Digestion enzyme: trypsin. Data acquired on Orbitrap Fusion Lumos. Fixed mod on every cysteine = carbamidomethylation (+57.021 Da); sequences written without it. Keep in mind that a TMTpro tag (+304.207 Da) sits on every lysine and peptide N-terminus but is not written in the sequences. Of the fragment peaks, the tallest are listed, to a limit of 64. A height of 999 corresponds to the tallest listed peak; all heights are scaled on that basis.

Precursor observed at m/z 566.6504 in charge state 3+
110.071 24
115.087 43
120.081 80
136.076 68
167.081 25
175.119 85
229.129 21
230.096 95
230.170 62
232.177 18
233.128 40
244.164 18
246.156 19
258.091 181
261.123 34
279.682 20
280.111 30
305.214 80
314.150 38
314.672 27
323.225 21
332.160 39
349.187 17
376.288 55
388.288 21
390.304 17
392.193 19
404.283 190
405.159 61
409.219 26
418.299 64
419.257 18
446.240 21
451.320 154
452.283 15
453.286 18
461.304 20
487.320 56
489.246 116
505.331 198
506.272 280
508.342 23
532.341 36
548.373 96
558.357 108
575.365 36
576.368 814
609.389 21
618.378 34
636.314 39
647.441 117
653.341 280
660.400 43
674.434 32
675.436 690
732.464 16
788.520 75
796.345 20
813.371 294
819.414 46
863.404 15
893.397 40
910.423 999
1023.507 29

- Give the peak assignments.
  910.423 is y7 | 576.368 is b3 | 675.436 is b4 | 813.371 is y6 | 506.272 is y4 | 653.341 is y5 | 505.331 is b2 | 404.283 is b1 | 258.091 is internal PC | 647.441 is a4 | 489.246 is y4-NH3 | 558.357 is b3-H2O | 548.373 is a3 | 230.096 is internal PC-CO | 175.119 is y1 | 120.081 is imm F | 305.214 is cleaved tag | 788.520 is b5 | 136.076 is imm Y | 405.159 is internal PCF | 487.320 is b2-H2O | 376.288 is a1 | 233.128 is internal PY-CO | 893.397 is y7-NH3 | 332.160 is internal PYA | 636.314 is y5-NH3 | 261.123 is internal PY | 1023.507 is y8 | 409.219 is y3 | 229.129 is y2-NH3 | 796.345 is y6-NH3 | 392.193 is y3-NH3 | 246.156 is y2

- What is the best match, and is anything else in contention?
  VTAVIPCFPYAR
Probability correct: 0.99